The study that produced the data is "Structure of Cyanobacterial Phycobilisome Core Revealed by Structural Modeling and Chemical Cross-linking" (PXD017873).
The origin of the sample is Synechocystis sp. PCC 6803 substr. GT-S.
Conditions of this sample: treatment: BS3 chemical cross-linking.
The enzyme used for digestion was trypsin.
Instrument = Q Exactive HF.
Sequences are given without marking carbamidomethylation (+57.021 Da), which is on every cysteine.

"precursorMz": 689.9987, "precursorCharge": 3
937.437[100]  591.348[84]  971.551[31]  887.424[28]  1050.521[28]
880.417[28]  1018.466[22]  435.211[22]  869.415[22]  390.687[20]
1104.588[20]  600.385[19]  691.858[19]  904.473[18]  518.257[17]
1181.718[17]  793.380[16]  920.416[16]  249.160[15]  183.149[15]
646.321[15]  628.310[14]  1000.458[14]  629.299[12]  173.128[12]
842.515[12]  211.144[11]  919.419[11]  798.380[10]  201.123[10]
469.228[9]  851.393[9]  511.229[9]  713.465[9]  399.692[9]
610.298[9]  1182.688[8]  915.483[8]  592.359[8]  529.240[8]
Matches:
* PGSWTVTSAMIGSFQNEQK, probability 99%
Modifications: none
Mass error: +0.5 ppm
Matched intensity: 51%
Bond coverage: 9 of 18
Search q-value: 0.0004
Protein's organism: Synechocystis sp.
Observed mass: 2066.974 Da
Interpreted peaks:
937.437[100](y8)  591.348[84](none)  971.551[31](none)  887.424[28](b9)  1050.521[28](y9)
880.417[28](y7)  1018.466[22](b10)  435.211[22](none)  869.415[22](b9-H2O)  390.687[20](none)
1104.588[20](none)  600.385[19](none)  691.858[19](none)  904.473[18](none)  518.257[17](y4)
1181.718[17](none)  793.380[16](y6)  920.416[16](y8-NH3)  249.160[15](none)  183.149[15](none)
646.321[15](y5)  628.310[14](b6)  1000.458[14](b10-H2O)  629.299[12](none)  173.128[12](internal-TV-CO)
842.515[12](none)  211.144[11](none)  919.419[11](y8-H2O)  798.380[10](b8-H2O)  201.123[10](internal-TV)
469.228[9](none)  851.393[9](none)  511.229[9](b5-H2O)  713.465[9](none)  399.692[9](none)
610.298[9](b6-H2O)  1182.688[8](none)  915.483[8](none)  592.359[8](none)  529.240[8](b5)